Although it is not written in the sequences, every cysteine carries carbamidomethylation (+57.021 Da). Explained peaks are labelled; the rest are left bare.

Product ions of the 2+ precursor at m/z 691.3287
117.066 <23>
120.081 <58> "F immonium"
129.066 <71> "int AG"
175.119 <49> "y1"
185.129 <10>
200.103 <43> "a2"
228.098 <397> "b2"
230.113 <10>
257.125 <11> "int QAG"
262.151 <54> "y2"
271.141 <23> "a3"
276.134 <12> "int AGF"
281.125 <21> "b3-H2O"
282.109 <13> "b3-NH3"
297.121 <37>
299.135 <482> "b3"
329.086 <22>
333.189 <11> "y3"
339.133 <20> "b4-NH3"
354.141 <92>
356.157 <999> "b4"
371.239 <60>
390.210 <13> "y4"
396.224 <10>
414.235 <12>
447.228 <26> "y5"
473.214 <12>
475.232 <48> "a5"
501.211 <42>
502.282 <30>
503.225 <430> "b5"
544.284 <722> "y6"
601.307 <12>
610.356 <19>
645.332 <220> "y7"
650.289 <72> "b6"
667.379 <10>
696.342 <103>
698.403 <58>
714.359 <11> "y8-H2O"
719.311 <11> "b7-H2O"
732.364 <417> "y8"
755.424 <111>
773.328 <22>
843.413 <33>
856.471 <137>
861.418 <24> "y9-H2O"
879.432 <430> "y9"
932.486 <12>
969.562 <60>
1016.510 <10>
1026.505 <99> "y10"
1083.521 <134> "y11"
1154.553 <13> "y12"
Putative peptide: (ac)-GQAGFFSTPGGASR
Assignment confidence: 99%
Modifications: acetylation on the N-terminus | Formula: C60H88N18O20 | Calculated monoisotopic mass: 1380.6422 Da | Protein: Exocyst complex component 8 (EXOC8, Q8IYI6) | Residues: 135-148 | Protein's organism: Homo sapiens | Precursor neutral mass: 1380.643 Da

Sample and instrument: The sample was taken from Homo sapiens. The peptides come from proteins digested with trypsin. Fragmentation | HCD.